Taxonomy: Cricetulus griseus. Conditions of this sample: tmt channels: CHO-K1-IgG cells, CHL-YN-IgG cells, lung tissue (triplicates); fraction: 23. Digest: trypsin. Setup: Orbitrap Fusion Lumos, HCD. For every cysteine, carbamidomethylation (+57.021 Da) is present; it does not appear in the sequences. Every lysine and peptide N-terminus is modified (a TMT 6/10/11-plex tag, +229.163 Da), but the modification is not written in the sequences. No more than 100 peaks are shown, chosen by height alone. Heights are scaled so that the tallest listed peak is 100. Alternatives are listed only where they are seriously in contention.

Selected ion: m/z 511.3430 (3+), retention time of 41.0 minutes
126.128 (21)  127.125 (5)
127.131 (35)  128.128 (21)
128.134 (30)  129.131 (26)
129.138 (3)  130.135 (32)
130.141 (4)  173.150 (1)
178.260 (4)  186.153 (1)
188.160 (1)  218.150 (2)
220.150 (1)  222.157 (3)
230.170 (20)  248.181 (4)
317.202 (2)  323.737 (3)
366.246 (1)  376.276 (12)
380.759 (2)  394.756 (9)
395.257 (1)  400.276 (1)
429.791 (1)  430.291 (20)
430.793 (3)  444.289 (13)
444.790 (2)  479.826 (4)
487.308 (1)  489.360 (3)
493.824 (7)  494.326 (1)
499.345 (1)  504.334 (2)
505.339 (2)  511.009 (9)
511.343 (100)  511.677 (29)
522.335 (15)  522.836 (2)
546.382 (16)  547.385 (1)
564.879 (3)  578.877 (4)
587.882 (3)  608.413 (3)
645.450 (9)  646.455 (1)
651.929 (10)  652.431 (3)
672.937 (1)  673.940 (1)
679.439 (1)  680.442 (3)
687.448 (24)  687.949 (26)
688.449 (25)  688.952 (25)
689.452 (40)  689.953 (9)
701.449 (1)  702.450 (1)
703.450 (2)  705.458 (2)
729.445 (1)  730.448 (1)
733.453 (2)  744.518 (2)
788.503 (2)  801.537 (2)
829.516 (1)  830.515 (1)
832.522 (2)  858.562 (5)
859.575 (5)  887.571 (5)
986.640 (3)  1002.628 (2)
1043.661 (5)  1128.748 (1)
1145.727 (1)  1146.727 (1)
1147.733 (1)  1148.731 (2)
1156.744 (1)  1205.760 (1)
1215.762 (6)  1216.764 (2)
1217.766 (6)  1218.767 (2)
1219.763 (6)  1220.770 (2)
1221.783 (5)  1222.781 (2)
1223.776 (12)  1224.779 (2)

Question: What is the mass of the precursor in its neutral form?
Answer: In daltons, 1531.007, from (m/z − 1.00728) × 3.

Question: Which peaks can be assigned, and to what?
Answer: 376.276 y1, 489.360 y2, 546.382 y3, 645.450 y4, 744.518 y5, 801.537 y6, 858.562 y7, 608.413 y8(2+), 317.202 b1, 366.246 b3(2+), 788.503 b4, 394.756 b4(2+), 887.571 b5, 444.289 b5(2+), 986.640 b6, 493.824 b6(2+), 1043.661 b7, 522.335 b7(2+), 1156.744 b8, 578.877 b8(2+), 859.575 a5, 1128.748 a8, 505.339 precursor-H2O(3+), 511.343 precursor(3+), 230.170 intact tag, 126.128 reporter, 127.125 reporter, 127.131 reporter, 128.128 reporter, 128.134 reporter, 129.131 reporter, 129.138 reporter, 130.135 reporter, 130.141 reporter, 395.257 b4(2+) iso1, 444.790 b5(2+) iso1, 494.326 b6(2+) iso1, 511.677 precursor(3+) iso1, 522.836 b7(2+) iso1, 547.385 y3 iso1, 646.455 y4 iso1

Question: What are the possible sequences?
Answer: SKGGVVGIK (confidence 99%)

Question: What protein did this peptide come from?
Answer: Fructose-bisphosphate aldolase (Aldoa, A0A061IB69), residues 154 to 162; the same sequence is also encoded elsewhere (other genes: 2).

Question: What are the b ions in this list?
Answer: b1, b3, b4, b5, b6, b7 and b8.